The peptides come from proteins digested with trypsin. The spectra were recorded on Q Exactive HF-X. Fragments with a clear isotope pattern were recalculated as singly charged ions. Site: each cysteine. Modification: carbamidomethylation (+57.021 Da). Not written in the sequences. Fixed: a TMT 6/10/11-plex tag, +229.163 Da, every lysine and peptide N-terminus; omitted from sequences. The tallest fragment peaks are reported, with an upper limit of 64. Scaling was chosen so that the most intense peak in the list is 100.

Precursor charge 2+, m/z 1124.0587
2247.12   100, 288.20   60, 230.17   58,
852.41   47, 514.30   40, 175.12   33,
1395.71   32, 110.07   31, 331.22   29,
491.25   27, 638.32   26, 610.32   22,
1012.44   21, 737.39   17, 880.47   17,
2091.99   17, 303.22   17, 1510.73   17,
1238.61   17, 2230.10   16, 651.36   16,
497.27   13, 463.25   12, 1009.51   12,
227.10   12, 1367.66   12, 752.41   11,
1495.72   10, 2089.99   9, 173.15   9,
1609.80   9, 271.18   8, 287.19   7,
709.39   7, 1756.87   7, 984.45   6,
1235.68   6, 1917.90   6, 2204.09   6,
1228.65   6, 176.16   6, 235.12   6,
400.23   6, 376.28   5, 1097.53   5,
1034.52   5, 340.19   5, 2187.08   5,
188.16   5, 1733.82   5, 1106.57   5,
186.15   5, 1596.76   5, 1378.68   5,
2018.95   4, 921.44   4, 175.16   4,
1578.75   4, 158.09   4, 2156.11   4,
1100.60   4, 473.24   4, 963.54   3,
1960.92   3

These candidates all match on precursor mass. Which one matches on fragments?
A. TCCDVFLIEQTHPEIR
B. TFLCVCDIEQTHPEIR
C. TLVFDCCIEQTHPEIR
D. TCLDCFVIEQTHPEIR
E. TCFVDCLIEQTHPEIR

The peptide is TCFVDCLIEQTHPEIR (E). Count of matched b and y ions: 17 for A, 13 for B, 13 for C, 15 for D and 23 for E.

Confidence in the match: confident, 99%
Fragment matches: 175.12 -> y1; 288.20 -> y2; 514.30 -> y4; 651.36 -> y5; 752.41 -> y6; 880.47 -> y7; 1009.51 -> y8; 1235.68 -> y10; 1395.71 -> y11; 1510.73 -> y12; 1609.80 -> y13; 1756.87 -> y14; 331.22 -> b1; 491.25 -> b2; 638.32 -> b3; 737.39 -> b4; 852.41 -> b5; 1012.44 -> b6; 1238.61 -> b8; 1367.66 -> b9; 1495.72 -> b10; 1596.76 -> b11; 1733.82 -> b12; 158.09 -> y1-NH3; 271.18 -> y2-NH3; 497.27 -> y4-NH3; 1378.68 -> y11-NH3; 473.24 -> b2-H2O; 1578.75 -> b11-H2O; 303.22 -> a1; 463.25 -> a2; 610.32 -> a3; 709.39 -> a4; 984.45 -> a6; 2247.12 -> precursor; 227.10 -> internal-PE; 235.12 -> internal-HP; 340.19 -> internal-PEI; 110.07 -> imm(H); 230.17 -> tag ion